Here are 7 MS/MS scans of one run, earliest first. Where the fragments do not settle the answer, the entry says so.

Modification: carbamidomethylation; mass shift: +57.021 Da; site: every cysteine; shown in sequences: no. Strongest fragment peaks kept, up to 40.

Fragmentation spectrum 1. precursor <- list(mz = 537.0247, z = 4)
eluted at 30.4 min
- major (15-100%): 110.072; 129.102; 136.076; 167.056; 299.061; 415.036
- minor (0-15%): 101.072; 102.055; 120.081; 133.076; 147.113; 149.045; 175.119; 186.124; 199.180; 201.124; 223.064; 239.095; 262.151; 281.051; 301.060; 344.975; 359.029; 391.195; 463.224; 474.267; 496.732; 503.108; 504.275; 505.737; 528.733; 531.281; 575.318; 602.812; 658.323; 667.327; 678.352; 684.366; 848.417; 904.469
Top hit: IRLEDGQEN[Deamidated]GKTEVAIESR
How sure: 0.90
Elemental formula: C88H149N27O35; Bond coverage: 9 of 18
Fragment annotation: immonium Q 101.072 | immonium E 102.055 | y1 175.119 | y2 262.151 | y3 391.195 | y4 504.275 | y5 575.318 | y11++ 602.812 | y12-H2O++ 658.323 | y12++ 667.327 | b6 684.366 | y8 904.469

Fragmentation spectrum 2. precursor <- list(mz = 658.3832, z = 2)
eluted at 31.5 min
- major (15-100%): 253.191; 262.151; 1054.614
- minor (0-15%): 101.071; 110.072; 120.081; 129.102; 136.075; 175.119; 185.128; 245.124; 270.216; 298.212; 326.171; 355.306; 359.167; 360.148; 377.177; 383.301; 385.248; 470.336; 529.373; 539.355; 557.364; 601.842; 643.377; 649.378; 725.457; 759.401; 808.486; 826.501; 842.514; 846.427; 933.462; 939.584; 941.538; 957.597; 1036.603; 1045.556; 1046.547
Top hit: unidentified

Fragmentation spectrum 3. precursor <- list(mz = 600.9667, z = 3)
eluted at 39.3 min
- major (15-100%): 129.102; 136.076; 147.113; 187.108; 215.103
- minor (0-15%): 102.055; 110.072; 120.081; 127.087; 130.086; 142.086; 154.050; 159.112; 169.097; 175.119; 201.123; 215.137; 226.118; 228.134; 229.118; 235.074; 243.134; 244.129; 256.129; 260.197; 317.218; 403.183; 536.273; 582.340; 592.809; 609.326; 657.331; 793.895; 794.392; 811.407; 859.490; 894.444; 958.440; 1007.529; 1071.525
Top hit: DVSSVELLM[Oxidation]NN[Deamidated]HQGIK
How sure: 0.50
Not ruled out: DVSSVELLM[Oxidation]N[Deamidated]NHQGIK, 0.45
Fragment annotation under the best match: immonium E 102.055 | immonium H 110.072 | y1-H2O 129.102 | y1-NH3 130.086 | y1 147.113 | y3++ 159.112 | a2 187.108 | internal-VE-CO 201.123 | b2 215.103 | internal-EL-CO 215.137 | internal-VE 229.118 | internal-EL 243.134 | y2 260.197 | y3 317.218 | internal-SSVE 403.183 | y5 582.340 | y10++ 592.809 | y11++ 657.331 | y14++ 793.895 | y14++ isotope 794.392 | y7 811.407 | y8-CH4SO 894.444 | y8 958.440 | y9-CH4SO 1007.529 | y9 1071.525

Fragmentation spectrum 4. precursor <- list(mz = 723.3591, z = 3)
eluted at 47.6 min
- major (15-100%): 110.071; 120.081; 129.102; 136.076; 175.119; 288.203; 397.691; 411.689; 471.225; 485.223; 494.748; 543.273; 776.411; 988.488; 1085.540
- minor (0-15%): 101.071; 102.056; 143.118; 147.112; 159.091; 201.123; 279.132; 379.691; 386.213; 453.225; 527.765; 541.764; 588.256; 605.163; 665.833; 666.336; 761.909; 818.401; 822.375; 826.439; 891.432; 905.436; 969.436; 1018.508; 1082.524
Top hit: GVFHM[Oxidation]PHFIPPDCQSLLR at M+1
How sure: 0.99
Elemental formula: C98H147N27O25S2; Bond coverage: 9 of 17; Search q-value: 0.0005
Fragment annotation: immonium Q 101.071 | immonium H 110.071 | immonium F 120.081 | a2 129.102 | y1 175.119 | internal-SL 201.123 | y2 288.203 | b7++ 411.689 | b8++ 485.223 | y8++ 494.748 | b9++ 541.764 | y9++ 543.273 | b5 588.256 | y6 776.411 | b7 822.375 | y7 891.432 | b8-CH4SO 905.436 | b8 969.436 | y8 988.488 | b9 1082.524 | y9 1085.540

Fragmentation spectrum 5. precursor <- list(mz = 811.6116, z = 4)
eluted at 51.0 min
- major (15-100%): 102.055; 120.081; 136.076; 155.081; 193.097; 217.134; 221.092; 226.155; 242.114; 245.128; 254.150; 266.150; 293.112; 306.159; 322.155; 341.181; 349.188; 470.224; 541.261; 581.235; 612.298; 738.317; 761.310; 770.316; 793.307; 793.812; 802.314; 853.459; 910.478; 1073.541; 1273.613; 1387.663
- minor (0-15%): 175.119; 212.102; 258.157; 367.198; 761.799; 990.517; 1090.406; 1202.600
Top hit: FPPLGGGGGIGYEANPGVPPATMSGSMM[Dioxidation]GSDM[Oxidation]R
How sure: 0.15
Not ruled out: FPPLGGGGGIGYEANPGVPPATM[Oxidation]SGSMM[Dioxidation]GSDMR, 0.10; FPPLGGGGGIGYEANPGVPPATM[Oxidation]SGSM[Dioxidation]MGSDMR, 0.10
Fragment annotation under the best match: immonium E 102.055 | immonium F 120.081 | immonium Y 136.076 | internal-PG 155.081 | y1 175.119 | internal-GY-CO 193.097 | internal-NP 212.102 | a2 217.134 | internal-GY 221.092 | b2 245.128 | internal-PGV 254.150 | y2-CH4SO 258.157 | internal-PPA 266.150 | internal-YE 293.112 | y2 322.155 | internal-PPAT 367.198 | y5 581.235 | y15-CH4SO++ 770.316 | y15-H2O++ 793.307 | y15-H2O++ isotope 793.812 | y15++ 802.314 | b10 853.459 | b11 910.478 | b12 1073.541 | b14 1273.613 | b15 1387.663

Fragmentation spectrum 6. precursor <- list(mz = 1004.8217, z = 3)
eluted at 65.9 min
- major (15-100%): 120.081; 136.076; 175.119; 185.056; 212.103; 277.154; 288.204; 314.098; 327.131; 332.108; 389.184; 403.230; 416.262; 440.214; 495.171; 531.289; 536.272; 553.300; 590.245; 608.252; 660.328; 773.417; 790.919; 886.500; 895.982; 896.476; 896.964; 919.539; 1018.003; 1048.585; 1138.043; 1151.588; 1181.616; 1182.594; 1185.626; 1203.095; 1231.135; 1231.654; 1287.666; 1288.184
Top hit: DSEYLLQENEPNLSLDQ[Deamidated]HLLEDLQR
How sure: 0.45
Not ruled out: DSEYLLQENEPN[Deamidated]LSLDQHLLEDLQR, 0.20; DSEYLLQEN[Deamidated]EPNLSLDQHLLEDLQR, 0.15
Fragment annotation under the best match: immonium Y 136.076 | y1 175.119 | b2-H2O 185.056 | internal-PN 212.103 | internal-YL 277.154 | b3-H2O 314.098 | b3 332.108 | y3 416.262 | b4 495.171 | y4 531.289 | b5-H2O 590.245 | b5 608.252 | y5 660.328 | y6 773.417 | y13++ 790.919 | y7 886.500 | y15++ 896.476 | y17++ 1018.003 | y19-NH3++ 1138.043 | y20++ 1203.095

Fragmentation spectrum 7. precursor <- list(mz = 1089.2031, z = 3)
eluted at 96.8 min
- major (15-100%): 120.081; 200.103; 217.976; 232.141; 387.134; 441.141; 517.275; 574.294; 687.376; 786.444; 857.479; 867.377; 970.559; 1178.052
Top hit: AQLEDYFPDSEN[Deamidated]LEVGGLM[Oxidation]AVLAVIGGIDGR
How sure: 0.70
Not ruled out: AQLEDYFPDSENLEVGGLM[Oxidation]AVLAVIGGIDGR at M+1, 0.15
Fragment annotation under the best match: immonium F 120.081 | b2 200.103 | y2 232.141 | y5 517.275 | y6 574.294 | y7 687.376 | y8 786.444 | y9 857.479 | b7 867.377 | y10 970.559

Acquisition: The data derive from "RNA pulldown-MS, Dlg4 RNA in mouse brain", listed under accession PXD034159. The origin of the sample is Mus musculus. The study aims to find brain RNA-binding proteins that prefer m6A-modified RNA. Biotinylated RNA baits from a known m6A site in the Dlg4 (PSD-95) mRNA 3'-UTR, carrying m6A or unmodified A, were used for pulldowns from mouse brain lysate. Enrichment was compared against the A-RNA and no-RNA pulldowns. Sample details: material: brain lysate; extract: RNA pulldown eluate (biotin elution). The protease used was trypsin. For these measurements the instrument was Q Exactive HF.